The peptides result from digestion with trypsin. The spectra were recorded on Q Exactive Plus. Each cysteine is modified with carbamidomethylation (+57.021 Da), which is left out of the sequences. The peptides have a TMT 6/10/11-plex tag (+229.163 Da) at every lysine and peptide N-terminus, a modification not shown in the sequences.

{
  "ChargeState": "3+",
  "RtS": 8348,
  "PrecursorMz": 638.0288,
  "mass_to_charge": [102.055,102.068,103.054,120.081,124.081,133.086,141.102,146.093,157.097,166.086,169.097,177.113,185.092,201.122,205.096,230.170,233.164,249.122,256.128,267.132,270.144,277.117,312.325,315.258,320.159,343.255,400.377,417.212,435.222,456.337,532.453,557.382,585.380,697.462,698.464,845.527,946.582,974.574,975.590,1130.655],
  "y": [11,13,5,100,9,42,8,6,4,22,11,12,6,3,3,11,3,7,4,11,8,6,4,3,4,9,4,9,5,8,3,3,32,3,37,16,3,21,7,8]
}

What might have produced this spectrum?
  IIELFEVGFLSPATF	0.99

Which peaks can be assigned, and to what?
- F immonium, 120.081
- b4, 698.464
- b3, 585.380
- y1, 166.086
- b6, 974.574
- b5, 845.527
- y2, 267.132
- tag ion, 230.170
- E immonium, 102.055
- internal PA, 169.097
- y4-18, 417.212
- b1, 343.255
- b8, 1130.655
- internal PA-28, 141.102
- internal PAT, 270.144
- b2, 456.337
- y2-18, 249.122
- internal SP, 185.092
- internal FE, 277.117
- y4, 435.222
- internal SPA, 256.128
- internal VG, 157.097
- y3-18, 320.159
- internal LS, 201.122
- a3, 557.382
- a6, 946.582
- a1, 315.258
- internal GF, 205.096

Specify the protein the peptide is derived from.
Complement component 5 (C5, A0A0F6QMJ3), residues 1477 to 1491.

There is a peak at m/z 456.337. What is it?
m/z 456.337 is b2: the first 2 residues (II), charge 1+.